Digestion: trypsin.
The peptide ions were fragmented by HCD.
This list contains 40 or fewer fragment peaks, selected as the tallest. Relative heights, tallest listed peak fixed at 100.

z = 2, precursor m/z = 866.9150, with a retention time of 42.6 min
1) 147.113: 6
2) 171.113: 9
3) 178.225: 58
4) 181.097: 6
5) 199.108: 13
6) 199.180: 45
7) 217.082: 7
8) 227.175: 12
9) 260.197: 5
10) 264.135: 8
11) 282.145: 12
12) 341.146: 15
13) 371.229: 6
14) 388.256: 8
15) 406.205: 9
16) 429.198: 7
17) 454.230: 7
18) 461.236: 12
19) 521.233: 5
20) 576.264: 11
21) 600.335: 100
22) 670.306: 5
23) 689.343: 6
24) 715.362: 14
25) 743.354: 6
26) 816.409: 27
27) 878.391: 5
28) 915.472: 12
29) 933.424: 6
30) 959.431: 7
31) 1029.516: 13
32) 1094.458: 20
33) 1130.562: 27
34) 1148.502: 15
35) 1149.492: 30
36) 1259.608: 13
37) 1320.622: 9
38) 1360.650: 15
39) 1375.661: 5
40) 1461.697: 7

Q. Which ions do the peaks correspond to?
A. 147.113 y1 | 171.113 int. PT-28 | 181.097 int. PT-18 | 199.108 int. PT | 217.082 int. TD | 260.197 y2 | 341.146 int. PDQ | 371.229 y3-17 | 388.256 y3 | 429.198 int. PTTE | 454.230 int. PDQL | 600.335 y5 | 715.362 y6 | 816.409 y7 | 915.472 y8 | 1029.516 y9 | 1130.562 y10 | 1259.608 y11 | 1360.650 y12 | 1461.697 y13

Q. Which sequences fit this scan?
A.
1) SSPTTETNVTDPDQLK, high

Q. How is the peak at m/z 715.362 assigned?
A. Assignment for m/z 715.362: y6, i.e. the last 6 residues (DPDQLK), charge 1+.

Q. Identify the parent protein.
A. DEAD-box ATP-dependent RNA helicase 39 (RH39, Q56X76), residues 52 to 67.

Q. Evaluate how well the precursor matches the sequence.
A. We calculate m/z 866.9154, so the error is -0.5 ppm.